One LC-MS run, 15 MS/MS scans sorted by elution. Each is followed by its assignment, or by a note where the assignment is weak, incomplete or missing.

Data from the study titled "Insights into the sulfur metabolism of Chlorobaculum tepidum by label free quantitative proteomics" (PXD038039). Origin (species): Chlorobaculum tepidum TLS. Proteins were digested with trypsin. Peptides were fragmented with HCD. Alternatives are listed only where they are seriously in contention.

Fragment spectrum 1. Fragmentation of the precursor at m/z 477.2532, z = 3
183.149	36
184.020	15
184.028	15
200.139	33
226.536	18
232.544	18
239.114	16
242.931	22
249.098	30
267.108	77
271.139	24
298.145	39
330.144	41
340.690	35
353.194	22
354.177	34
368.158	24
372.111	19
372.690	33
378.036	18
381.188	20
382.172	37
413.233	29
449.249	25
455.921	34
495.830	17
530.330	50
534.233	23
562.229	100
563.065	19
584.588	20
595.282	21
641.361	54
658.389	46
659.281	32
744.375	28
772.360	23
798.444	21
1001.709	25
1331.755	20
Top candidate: M[Oxidation]EREPIQGNVLK [90%]
Theoretical neutral mass: 1428.7395 Da | Explained intensity: 39% | Protein match: Uncharacterized protein (CT1280, Q8KCX7) | Measured neutral mass: 1428.738 Da
Fragment ions: 271.139 -> int. GNV, 330.144 -> b5++, 455.921 -> prec-CH4SO+++, 530.330 -> y5+, 534.233 -> a4+, 562.229 -> b4+, 595.282 -> b5-CH4SO+, 641.361 -> y6-NH3+, 658.389 -> y6+, 659.281 -> b5+, 744.375 -> a6+, 772.360 -> b6+

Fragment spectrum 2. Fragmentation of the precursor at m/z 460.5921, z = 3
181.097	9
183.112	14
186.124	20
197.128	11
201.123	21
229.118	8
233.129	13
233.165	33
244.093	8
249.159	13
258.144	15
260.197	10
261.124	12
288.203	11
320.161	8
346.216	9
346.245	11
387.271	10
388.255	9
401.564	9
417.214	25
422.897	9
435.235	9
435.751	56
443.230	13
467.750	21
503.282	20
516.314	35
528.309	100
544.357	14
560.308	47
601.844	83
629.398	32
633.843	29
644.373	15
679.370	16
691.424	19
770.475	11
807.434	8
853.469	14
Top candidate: IFGKPVM[Oxidation]RPYR [90%]
Theoretical neutral mass: 1378.7544 Da | Explained intensity: 47% | Protein match: Formate-dependent phosphoribosylglycinamide formyltransferase (purT, Q8KDJ0) | Measured neutral mass: 1378.754 Da
Fragment ions: 233.165 -> a2+, 422.897 -> y10+++, 435.235 -> y3+, 435.751 -> y7-CH4SO++, 467.750 -> y7++, 528.309 -> y9-CH4SO++, 560.308 -> y9++, 601.844 -> y10-CH4SO++, 633.843 -> y10++

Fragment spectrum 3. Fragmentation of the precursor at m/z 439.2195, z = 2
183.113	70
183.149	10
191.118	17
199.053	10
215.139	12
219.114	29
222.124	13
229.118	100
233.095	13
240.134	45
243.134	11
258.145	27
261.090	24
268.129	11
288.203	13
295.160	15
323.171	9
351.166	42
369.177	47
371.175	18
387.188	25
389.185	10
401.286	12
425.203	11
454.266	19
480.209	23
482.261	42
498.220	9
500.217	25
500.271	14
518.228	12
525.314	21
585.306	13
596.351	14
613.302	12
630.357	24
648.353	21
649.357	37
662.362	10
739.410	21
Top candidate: EKEIMEV [95%]
Theoretical neutral mass: 876.4263 Da | Explained intensity: 34% | Protein match: Ribosome-recycling factor (frr, Q8KC49) | Measured neutral mass: 876.424 Da
Fragment ions: 229.118 -> y2-H2O+, 240.134 -> b2-H2O+, 258.145 -> b2+, 369.177 -> b3-H2O+, 387.188 -> b3+, 482.261 -> b4-H2O+, 500.271 -> b4+, 613.302 -> b5-H2O+

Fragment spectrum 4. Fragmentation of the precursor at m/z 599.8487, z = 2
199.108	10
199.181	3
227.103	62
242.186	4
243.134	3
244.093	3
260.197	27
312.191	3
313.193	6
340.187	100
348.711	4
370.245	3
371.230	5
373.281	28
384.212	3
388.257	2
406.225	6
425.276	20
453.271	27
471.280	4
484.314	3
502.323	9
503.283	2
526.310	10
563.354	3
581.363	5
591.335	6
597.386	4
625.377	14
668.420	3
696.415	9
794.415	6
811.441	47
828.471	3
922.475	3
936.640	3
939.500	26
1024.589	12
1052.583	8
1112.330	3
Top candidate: RIAANVADQLK [99%]
Theoretical neutral mass: 1197.6830 Da | Explained intensity: 42% | Protein match: AcrB/AcrD/AcrF family protein (CT2047, Q8KAV4) | Measured neutral mass: 1197.683 Da
Fragment ions: 242.186 -> y2-H2O+, 260.197 -> y2+, 313.193 -> b6++, 348.711 -> b7++, 370.245 -> y3-H2O+, 371.230 -> y3-NH3+, 388.257 -> y3+, 406.225 -> b8++, 503.283 -> y4+, 526.310 -> b5+, 591.335 -> prec-NH3++, 597.386 -> a6+, 625.377 -> b6+, 668.420 -> a7+, 696.415 -> b7+, 794.415 -> b8-NH3+, 811.441 -> b8+, 922.475 -> b9-NH3+, 939.500 -> b9+, 1024.589 -> a10+, 1052.583 -> b10+

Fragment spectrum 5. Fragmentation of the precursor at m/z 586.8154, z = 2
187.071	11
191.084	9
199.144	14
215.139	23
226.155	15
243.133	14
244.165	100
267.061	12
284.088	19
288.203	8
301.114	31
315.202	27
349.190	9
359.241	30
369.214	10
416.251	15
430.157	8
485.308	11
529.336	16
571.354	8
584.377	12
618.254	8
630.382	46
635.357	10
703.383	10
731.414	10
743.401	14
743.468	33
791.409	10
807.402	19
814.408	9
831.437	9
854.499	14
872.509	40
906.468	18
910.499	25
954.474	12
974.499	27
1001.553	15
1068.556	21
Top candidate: NGEELTLTAPK [90%]
Theoretical neutral mass: 1171.6085 Da | Explained intensity: 57% | Protein match: Zinc metalloprotease (CT0124, Q8KG44) | Measured neutral mass: 1171.616 Da
Fragment ions: 187.071 -> int. GE, 215.139 -> int. LT, 226.155 -> y2-H2O+, 243.133 -> int. EL, 244.165 -> y2+, 284.088 -> b3-NH3+, 301.114 -> b3+, 315.202 -> y3+, 416.251 -> y4+, 430.157 -> b4+, 529.336 -> y5+, 630.382 -> y6+, 743.468 -> y7+, 854.499 -> y8-H2O+, 872.509 -> y8+, 1001.553 -> y9+
Apparently also in the isolation window: VVDQM[Oxidation]VGALPK, 2+, precursor 586.82. Ions: 199.144 -> b2+, 485.308 -> y5+, 584.377 -> y6+, 731.414 -> y7+, 974.499 -> y9+

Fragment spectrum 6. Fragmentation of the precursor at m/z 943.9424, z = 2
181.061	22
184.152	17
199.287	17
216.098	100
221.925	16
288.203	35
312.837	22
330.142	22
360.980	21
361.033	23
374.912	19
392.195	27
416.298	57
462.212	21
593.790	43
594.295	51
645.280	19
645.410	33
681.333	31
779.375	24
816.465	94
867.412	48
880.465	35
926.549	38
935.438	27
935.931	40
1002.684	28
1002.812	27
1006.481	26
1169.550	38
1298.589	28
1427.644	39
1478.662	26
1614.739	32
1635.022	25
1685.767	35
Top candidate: SQNLEEYRWSGGAYAR [90%]
Theoretical neutral mass: 1885.8707 Da | Explained intensity: 44% | Protein match: Bacteriochlorophyll a protein (fmoA, Q46393) | Measured neutral mass: 1885.870 Da
Fragment ions: 216.098 -> b2+, 330.142 -> b3+, 392.195 -> y3-NH3+, 593.790 -> y10++, 594.295 -> y6+, 681.333 -> y7+, 779.375 -> y13++, 867.412 -> y8+, 935.438 -> prec-NH3++, 1006.481 -> y9-NH3+, 1169.550 -> y10-NH3+, 1298.589 -> y11-NH3+, 1427.644 -> y12-NH3+, 1478.662 -> b13+

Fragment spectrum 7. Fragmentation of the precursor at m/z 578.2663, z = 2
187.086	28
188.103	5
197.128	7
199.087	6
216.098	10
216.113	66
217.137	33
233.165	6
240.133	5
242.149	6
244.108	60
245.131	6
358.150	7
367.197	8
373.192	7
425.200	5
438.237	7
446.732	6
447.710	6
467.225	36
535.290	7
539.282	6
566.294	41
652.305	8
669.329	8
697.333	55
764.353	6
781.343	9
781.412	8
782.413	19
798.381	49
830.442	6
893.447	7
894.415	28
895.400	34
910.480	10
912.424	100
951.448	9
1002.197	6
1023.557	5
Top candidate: GWNTMVYER [99%]
Theoretical neutral mass: 1154.5179 Da | Explained intensity: 67% | Protein match: 3-isopropylmalate dehydrogenase (leuB, P59028) | Measured neutral mass: 1154.518 Da
Fragment ions: 188.103 -> int. NT-CO, 216.098 -> int. NT, 216.113 -> a2+, 244.108 -> b2+, 358.150 -> b3+, 447.710 -> y7-H2O++, 467.225 -> y3+, 566.294 -> y4+, 697.333 -> y5+, 798.381 -> y6+, 894.415 -> y7-H2O+, 895.400 -> y7-NH3+, 912.424 -> y7+

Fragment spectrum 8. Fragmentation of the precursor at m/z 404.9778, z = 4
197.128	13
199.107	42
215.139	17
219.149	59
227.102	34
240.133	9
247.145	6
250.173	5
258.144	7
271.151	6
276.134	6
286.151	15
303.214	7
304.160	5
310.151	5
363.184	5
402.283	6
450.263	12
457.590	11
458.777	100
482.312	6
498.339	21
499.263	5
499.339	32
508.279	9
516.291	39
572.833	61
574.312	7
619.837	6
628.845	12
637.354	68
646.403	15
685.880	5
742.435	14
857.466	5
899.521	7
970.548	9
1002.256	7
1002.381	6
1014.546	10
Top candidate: VFPEIDGGRFPVKR [99%]
Theoretical neutral mass: 1615.8835 Da | Explained intensity: 78% | Protein match: Alpha-1,4-glucan:maltose-1-phosphate maltosyltransferase (glgE, Q8KAR6) | Measured neutral mass: 1615.882 Da
Fragment ions: 197.128 -> int. PV, 199.107 -> int. PE-CO, 219.149 -> a2+, 227.102 -> int. PE, 247.145 -> b2+, 250.173 -> y4++, 271.151 -> int. GGR, 303.214 -> y2+, 402.283 -> y3+, 450.263 -> y8-NH3++, 457.590 -> y12+++, 458.777 -> y8++, 482.312 -> y4-NH3+, 499.339 -> y4+, 516.291 -> y9++, 572.833 -> y10++, 628.845 -> y11-NH3++, 637.354 -> y11++, 646.403 -> y5+, 685.880 -> y12++, 899.521 -> y8-NH3+, 1014.546 -> y9-NH3+

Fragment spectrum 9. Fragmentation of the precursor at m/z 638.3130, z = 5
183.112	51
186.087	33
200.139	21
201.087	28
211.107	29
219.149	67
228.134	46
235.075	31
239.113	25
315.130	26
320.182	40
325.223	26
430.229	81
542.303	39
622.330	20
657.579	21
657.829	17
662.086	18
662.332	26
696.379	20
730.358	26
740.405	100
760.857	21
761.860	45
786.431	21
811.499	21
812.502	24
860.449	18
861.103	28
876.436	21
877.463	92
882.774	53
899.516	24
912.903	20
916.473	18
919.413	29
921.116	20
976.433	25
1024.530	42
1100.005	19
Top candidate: INAEDPEHM[Oxidation]FRPSPGEIQVFHTPGGPGVR [90%]
Theoretical neutral mass: 3186.5305 Da | Explained intensity: 48% | Protein match: Biotin carboxylase (accC, Q8KG13) | Measured neutral mass: 3186.529 Da
Fragment ions: 186.087 -> int. NA, 200.139 -> a2+, 201.087 -> int. AE, 211.107 -> b2-NH3+, 228.134 -> b2+, 239.113 -> int. HT, 315.130 -> int. NAE, 320.182 -> y7++, 430.229 -> y9-H2O++, 542.303 -> y6+, 622.330 -> y7-NH3+, 740.405 -> y8+, 877.463 -> y9+, 916.473 -> y18++, 1024.530 -> y10+

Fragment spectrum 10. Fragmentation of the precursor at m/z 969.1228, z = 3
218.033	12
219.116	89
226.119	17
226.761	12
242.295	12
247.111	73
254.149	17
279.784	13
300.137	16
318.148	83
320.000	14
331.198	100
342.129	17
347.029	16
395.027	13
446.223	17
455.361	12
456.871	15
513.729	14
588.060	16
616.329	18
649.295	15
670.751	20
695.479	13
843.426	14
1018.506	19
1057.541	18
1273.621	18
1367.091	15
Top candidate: M[Oxidation]VAFGYGEPEDLGHIESGGVIDVADPSK [90%]
Theoretical neutral mass: 2904.3488 Da | Explained intensity: 66% | Protein match: tRNA-splicing ligase RtcB (rtcB, Q8KET1) | Measured neutral mass: 2904.347 Da
Fragment ions: 219.116 -> a2+, 247.111 -> b2+, 254.149 -> b3-CH4SO+, 300.137 -> b3-H2O+, 318.148 -> b3+, 331.198 -> y3+, 342.129 -> int. PED, 446.223 -> y4+, 616.329 -> y6+, 649.295 -> int. PEDLGH, 1057.541 -> y11+, 1273.621 -> y13+

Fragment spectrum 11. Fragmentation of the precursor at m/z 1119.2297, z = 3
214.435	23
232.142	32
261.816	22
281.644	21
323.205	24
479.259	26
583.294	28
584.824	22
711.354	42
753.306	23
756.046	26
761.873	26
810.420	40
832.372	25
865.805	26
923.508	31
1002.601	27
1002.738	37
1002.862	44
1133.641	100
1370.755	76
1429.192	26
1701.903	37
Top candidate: LAEM[Oxidation]GFSVGQTIEVIENSPGM[Oxidation]PLLVQVHDGR [60%] / something unlisted [40%]
Measured neutral mass: 3354.667 Da
Fragment ions: 232.142 -> y2+, 583.294 -> y5+, 711.354 -> y6+, 810.420 -> y7+, 923.508 -> y8+, 1133.641 -> y10+, 1370.755 -> y13-CH4SO+

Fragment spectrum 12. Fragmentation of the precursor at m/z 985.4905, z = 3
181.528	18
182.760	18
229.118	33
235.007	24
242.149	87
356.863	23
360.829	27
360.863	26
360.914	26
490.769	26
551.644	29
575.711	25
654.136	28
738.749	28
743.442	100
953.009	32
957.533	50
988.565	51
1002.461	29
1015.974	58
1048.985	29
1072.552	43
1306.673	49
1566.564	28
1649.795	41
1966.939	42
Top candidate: LQQAGVVEVPM[Oxidation]HDDLSFDVDAIIEAAR [90%]
Theoretical neutral mass: 2953.4491 Da | Explained intensity: 55% | Protein match: Histidinol-phosphate aminotransferase (hisC, Q8KD01) | Measured neutral mass: 2953.450 Da
Fragment ions: 229.118 -> int. VE, 242.149 -> b2+, 743.442 -> y7+, 957.533 -> y9+, 1015.974 -> y18++, 1048.985 -> b19++, 1072.552 -> y10+, 1306.673 -> y12+, 1649.795 -> y15+, 1966.939 -> y18-CH4SO+

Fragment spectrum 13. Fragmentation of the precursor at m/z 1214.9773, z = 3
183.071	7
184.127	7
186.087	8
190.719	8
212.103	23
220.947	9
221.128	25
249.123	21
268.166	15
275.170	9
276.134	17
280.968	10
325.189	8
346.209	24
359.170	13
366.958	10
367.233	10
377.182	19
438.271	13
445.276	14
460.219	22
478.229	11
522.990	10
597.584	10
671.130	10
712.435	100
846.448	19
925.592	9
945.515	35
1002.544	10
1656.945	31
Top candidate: TFQTYAGQTNSDVYLLALPHGEALQLVPGIVAAGK [60%] / something unlisted [40%]
Measured neutral mass: 3641.910 Da
Fragment ions: 186.087 -> int. GQ, 221.128 -> a2+, 249.123 -> b2+, 268.166 -> int. PGI, 275.170 -> y3+, 276.134 -> int. FQ, 346.209 -> y4+, 359.170 -> b3-H2O+, 367.233 -> int. LVPG, 377.182 -> b3+, 438.271 -> int. QLVP, 445.276 -> y5+, 460.219 -> b4-H2O+, 478.229 -> b4+, 712.435 -> y8+, 1656.945 -> y17+

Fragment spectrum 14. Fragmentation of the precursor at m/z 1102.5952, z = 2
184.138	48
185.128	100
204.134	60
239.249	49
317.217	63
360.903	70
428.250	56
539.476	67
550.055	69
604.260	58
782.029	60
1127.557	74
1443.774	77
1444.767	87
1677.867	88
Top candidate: IAVSGVSFGPSLYHMLEVLGK [90%]
Theoretical neutral mass: 2203.1711 Da | Explained intensity: 52% | Protein match: Glutamate--tRNA ligase (gltX, Q9F724) | Measured neutral mass: 2203.176 Da
Fragment ions: 185.128 -> b2+, 204.134 -> y2+, 317.217 -> y3+, 428.250 -> b5+, 1443.774 -> y13+, 1444.767 -> y13+ 13C, 1677.867 -> y15+

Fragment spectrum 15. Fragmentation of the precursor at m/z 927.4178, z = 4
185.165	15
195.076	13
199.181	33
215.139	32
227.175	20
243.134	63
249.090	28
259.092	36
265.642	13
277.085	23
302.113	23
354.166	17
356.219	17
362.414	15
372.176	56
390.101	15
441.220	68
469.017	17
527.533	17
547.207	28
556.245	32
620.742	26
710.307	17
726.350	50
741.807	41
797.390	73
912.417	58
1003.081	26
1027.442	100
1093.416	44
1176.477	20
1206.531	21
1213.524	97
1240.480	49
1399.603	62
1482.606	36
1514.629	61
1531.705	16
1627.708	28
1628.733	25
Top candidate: M[Oxidation]ETDEDREAFIELIEEIIDWWDDAGLDHER [90%]
Theoretical neutral mass: 3705.6417 Da | Explained intensity: 85% | Protein match: Sulfite reductase, dissimilatory-type, alpha subunit (dsrA-1, Q8K5E9) | Measured neutral mass: 3705.642 Da
Fragment ions: 199.181 -> int. LI-CO, 215.139 -> int. IE-CO, 227.175 -> int. LI, 243.134 -> int. IE, 249.090 -> a2+, 259.092 -> int. EE, 277.085 -> b2+, 302.113 -> int. DW, 354.166 -> int. IEE-H2O, 356.219 -> int. IEL, 372.176 -> int. IEE, 441.220 -> y3+, 547.207 -> b9++, 556.245 -> y4+, 620.742 -> b10++, 726.350 -> y6+, 741.807 -> b12++, 797.390 -> y7+, 912.417 -> y8+, 1027.442 -> y9+, 1093.416 -> b9+, 1176.477 -> b10-CH4SO+, 1213.524 -> y10+, 1240.480 -> b10+, 1399.603 -> y11+, 1482.606 -> b12+, 1514.629 -> y12+, 1627.708 -> y13+